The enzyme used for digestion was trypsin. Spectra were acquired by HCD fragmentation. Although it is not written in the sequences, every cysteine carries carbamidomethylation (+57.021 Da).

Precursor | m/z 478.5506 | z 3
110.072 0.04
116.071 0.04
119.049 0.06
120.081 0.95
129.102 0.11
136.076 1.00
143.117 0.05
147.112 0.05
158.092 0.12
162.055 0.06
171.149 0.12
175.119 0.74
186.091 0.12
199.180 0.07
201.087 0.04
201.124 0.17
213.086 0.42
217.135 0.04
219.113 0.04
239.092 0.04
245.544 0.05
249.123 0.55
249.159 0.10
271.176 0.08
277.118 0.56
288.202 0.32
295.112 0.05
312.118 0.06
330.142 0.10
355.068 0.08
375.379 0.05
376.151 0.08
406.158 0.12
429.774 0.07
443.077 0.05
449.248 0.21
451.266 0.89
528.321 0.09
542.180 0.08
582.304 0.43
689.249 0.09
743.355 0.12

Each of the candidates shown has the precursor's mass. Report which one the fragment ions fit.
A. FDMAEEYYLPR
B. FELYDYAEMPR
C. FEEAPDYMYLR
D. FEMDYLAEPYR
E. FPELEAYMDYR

C fits best. Ion matches (b and y): 1 for A, 2 for B, 6 for C, 2 for D and 1 for E.

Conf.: almost certain
Fragment ions: 136.08 is imm(Y), 120.08 is imm(F), 451.27 is y3, 175.12 is y1, 277.12 is b2, 249.12 is a2, 582.30 is y4, 213.09 is PD internal, 288.20 is y2, 158.09 is y1-NH3, 406.16 is b3, 271.18 is y2-NH3, 376.15 is PDY internal, 295.11 is YM internal, 201.09 is EA internal